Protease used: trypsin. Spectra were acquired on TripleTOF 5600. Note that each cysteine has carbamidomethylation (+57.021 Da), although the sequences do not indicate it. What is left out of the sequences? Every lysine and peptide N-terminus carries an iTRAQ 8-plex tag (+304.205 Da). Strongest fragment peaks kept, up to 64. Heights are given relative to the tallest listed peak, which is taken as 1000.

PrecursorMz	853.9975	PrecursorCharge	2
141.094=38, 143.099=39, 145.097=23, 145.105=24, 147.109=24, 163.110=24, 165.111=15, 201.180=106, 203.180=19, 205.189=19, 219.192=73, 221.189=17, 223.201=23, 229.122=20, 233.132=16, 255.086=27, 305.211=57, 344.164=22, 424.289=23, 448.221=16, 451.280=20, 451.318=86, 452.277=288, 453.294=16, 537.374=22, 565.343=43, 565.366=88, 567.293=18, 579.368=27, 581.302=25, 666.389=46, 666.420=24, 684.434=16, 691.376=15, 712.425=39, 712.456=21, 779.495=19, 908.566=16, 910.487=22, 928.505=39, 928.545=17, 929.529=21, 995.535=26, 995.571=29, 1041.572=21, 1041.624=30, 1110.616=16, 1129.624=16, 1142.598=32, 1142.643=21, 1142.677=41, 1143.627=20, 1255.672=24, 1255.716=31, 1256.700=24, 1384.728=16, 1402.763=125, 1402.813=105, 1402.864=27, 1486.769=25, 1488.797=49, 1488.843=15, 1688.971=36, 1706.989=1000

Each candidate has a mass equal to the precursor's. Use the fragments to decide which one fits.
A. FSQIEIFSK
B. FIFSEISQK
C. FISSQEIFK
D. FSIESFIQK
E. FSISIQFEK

Option B: FIFSEISQK.

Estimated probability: 99%
Peak annotations: 305.211: intact tag; 424.289: a1; 451.318: y1; 452.277: b1; 537.374: a2; 565.366: b2; 579.368: y2; 666.420: y3; 684.434: a3; 712.425: b3; 779.495: y4; 910.487: b5-H2O; 928.505: b5; 995.571: y6; 1041.572: b6; 1110.616: b7-H2O; 1142.643: y7; 1255.716: y8; 1256.700: b8; 1706.989: precursor